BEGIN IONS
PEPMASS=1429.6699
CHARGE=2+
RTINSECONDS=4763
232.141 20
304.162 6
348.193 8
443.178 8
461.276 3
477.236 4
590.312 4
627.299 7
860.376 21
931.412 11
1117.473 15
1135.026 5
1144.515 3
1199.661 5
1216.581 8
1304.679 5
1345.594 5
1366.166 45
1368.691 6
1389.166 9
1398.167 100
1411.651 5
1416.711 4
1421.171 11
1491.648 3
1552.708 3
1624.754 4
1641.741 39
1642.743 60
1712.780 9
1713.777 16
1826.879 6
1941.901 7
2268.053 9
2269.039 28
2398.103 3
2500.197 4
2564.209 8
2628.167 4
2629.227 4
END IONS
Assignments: 304.16: y2; 348.19: b3; 443.18: internal-PTED; 461.28: b4; 590.31: b5; 627.30: internal-PTEDLA; 860.38: y7; 931.41: y8; 1117.47: y10; 1135.03: y21^2; 1345.59: y12; 1421.17: precursor-NH3^2; 1624.75: b15-H2O; 1642.74: y15; 1713.78: y16; 1941.90: y18; 2269.04: y21
Best match: ALYLEPTEDLAPAQ(deam)EVGEAPSQEDER
Confidence in the match: leaning, 70%

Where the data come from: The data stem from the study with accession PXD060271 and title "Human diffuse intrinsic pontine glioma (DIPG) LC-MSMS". Source species: Homo sapiens. Proteolytic enzyme: trypsin. Spectra were recorded on Q Exactive HF using HCD fragmentation.